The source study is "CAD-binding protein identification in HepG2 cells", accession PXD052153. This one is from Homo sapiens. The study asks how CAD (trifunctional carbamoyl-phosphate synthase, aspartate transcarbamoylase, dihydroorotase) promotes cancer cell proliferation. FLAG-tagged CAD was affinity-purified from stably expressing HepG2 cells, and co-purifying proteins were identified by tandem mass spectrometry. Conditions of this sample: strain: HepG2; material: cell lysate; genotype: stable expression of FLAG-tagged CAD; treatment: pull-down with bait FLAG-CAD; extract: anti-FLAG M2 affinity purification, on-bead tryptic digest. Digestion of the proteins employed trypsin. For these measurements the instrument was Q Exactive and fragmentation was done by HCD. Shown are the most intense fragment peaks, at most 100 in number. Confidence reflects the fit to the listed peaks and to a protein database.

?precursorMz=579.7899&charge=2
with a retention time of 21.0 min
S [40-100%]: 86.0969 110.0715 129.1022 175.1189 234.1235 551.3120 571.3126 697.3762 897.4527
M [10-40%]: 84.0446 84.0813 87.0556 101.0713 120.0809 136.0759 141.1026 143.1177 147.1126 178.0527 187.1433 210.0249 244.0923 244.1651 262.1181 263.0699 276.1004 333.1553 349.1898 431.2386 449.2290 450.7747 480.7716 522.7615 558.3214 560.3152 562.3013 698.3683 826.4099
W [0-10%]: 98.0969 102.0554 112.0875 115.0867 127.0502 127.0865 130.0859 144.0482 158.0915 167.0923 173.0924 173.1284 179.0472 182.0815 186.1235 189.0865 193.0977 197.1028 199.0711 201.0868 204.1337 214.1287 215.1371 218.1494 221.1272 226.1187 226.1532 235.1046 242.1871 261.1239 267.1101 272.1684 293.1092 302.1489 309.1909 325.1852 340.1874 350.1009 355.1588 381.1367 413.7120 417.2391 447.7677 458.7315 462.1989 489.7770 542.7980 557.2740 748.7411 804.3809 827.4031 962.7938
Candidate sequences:
- [+57.0215]-GFAEHGTLNR 0.85
- something else 0.15
Matched intensity: 41%
Bond coverage: 6 of 9
From protein: Transcription factor E4F1 (E4F1, Q66K89)
Residues: 583-592
Fragment annotation: 234.12 a2+, 110.07 H immonium, 86.10 L/I immonium, 175.12 y1+, 897.45 y8+, 697.38 y6+, 262.12 b2+, 560.32 y5+, 120.08 F immonium, 826.41 y7+, 333.16 b3+, 522.76 y9++, 87.06 a1+, 349.19 y6++, 449.23 y8++, 84.04 E-H2O immonium, 102.06 E immonium, 112.09 R-NH3 immonium, 158.09 y1-NH3+, 340.19 y6-H2O++, 462.20 b4+, 413.71 y7++